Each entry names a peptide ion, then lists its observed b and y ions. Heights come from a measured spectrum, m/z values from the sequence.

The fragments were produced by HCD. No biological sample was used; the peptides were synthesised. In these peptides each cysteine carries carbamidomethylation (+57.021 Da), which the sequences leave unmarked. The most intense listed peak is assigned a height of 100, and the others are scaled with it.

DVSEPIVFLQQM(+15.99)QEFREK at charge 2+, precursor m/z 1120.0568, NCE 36
147.113;3 = y1
215.103;100 = b2
302.135;35 = b3
431.177;13 = b4
432.257;18 = y3
528.230;15 = b5
579.325;44 = y4
641.314;11 = b6
676.835;3 = y10^2
708.367;13 = y5
740.383;5 = b7
750.369;3 = y11^2
799.903;4 = y12^2
836.426;23 = y6
983.461;15 = y7
1111.520;16 = y8
1239.579;19 = y9
1352.663;16 = y10
1499.731;19 = y11
1598.800;10 = y12
1711.884;3 = y13
1808.936;5 = y14

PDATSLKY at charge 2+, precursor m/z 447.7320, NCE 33
182.081;47 = y1
213.087;100 = b2
284.124;67 = b3
310.176;84 = y2
385.172;24 = b4
423.260;9 = y3
472.204;27 = b5
510.292;15 = y4
585.288;8 = b6
611.340;12 = y5
682.377;27 = y6
713.383;5 = b7
797.404;54 = y7

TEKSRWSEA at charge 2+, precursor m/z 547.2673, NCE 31
219.098;3 = y2
231.098;27 = b2
306.130;5 = y3
394.706;3 = b6^2
432.222;60 = y7^2
438.222;6 = b7^2
496.743;15 = y8^2
502.743;25 = b8^2
602.326;8 = b5
648.310;11 = y5
735.342;85 = y6
788.405;4 = b6
863.437;100 = y7
875.437;9 = b7
992.480;12 = y8

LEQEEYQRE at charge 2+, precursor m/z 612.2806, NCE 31
148.060;6 = y1
243.134;67 = b2
298.145;2 = y4^2
304.162;33 = y2
362.667;1 = y5^2
371.193;20 = b3
432.220;38 = y3
491.217;19 = y7^2
500.235;9 = b4
538.754;2 = b8^2
555.739;3 = y8^2
595.283;62 = y4
629.278;4 = b5
724.326;64 = y5
853.369;80 = y6
981.427;100 = y7
1110.470;20 = y8

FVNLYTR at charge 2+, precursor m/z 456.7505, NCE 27
175.119;4 = y1
247.144;19 = b2
276.167;4 = y2
361.187;8 = b3
439.230;18 = y3
552.314;13 = y4
666.357;100 = y5
765.425;10 = y6

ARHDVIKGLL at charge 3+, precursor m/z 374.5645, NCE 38
132.102;20 = y1
183.106;13 = b3^2
228.146;28 = b2
240.619;37 = b4^2
245.186;2 = y2
290.154;6 = b5^2
365.204;19 = b3
430.302;9 = y4
439.254;11 = b8^2
480.231;100 = b4
543.386;1 = y5
579.300;44 = b5
692.384;12 = b6
820.479;1 = b7
877.500;2 = b8

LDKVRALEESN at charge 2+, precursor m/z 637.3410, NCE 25
133.061;38 = y1
220.093;43 = y2
229.118;5 = b2
349.135;12 = y3
357.213;6 = b3
456.282;13 = b4
463.277;12 = b8^2
478.178;12 = y4
523.285;49 = y9^2
527.798;47 = b9^2
571.314;100 = b10^2
580.799;20 = y10^2
591.262;4 = y5
612.383;9 = b5
662.299;5 = y6
683.420;8 = b6
796.504;31 = b7
818.400;19 = y7
917.469;22 = y8
925.547;35 = b8
1045.564;7 = y9
1054.589;51 = b9
1141.621;34 = b10
1160.591;5 = y10

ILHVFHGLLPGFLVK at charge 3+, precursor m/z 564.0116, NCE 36
147.113;34 = y1
227.175;11 = b2
246.181;24 = y2
282.181;2 = y5^2
330.708;22 = y6^2
359.265;13 = y3
364.234;28 = b3
374.219;20 = b6^2
402.729;64 = b7^2
459.271;16 = b8^2
463.303;11 = b4
506.334;7 = y4
515.813;10 = b9^2
540.832;10 = y10^2
563.355;12 = y5
592.851;5 = b11^2
610.371;9 = b5
614.366;3 = y11^2
660.408;100 = y6
663.900;2 = y12^2
732.430;5 = y13^2
747.430;5 = b6
773.492;16 = y7
788.972;2 = y14^2
804.452;41 = b7
886.576;3 = y8
917.536;19 = b8
943.598;20 = y9
1030.620;16 = b9
1080.656;5 = y10
1184.694;3 = b11
1227.725;9 = y11
1331.762;3 = b12

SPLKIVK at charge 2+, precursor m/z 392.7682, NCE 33
147.113;52 = y1
185.092;27 = b2
246.181;28 = y2
270.181;6 = b5^2
298.176;12 = b3
300.726;3 = y5^2
349.252;100 = y6^2
359.265;25 = y3
426.271;13 = b4
487.360;41 = y4
539.355;21 = b5
600.444;59 = y5
638.424;8 = b6
697.497;13 = y6

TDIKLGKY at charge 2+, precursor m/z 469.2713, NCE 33
182.081;100 = y1
217.082;11 = b2
304.692;8 = y5^2
310.176;35 = y2
330.166;4 = b3
367.198;69 = y3
378.734;11 = b7^2
458.261;77 = b4
480.282;62 = y4
571.345;33 = b5
608.377;58 = y5
628.366;31 = b6
756.461;18 = b7

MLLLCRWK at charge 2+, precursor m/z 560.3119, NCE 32
147.113;6 = y1
245.132;79 = b2
325.166;1 = y4^2
333.192;3 = y2
358.216;25 = b3
381.708;11 = y5^2
438.250;50 = y6^2
471.300;1 = b4
489.293;7 = y3
494.792;27 = y7^2
649.324;55 = y4
762.408;77 = y5
787.432;5 = b6
875.492;100 = y6
973.511;3 = b7
988.576;17 = y7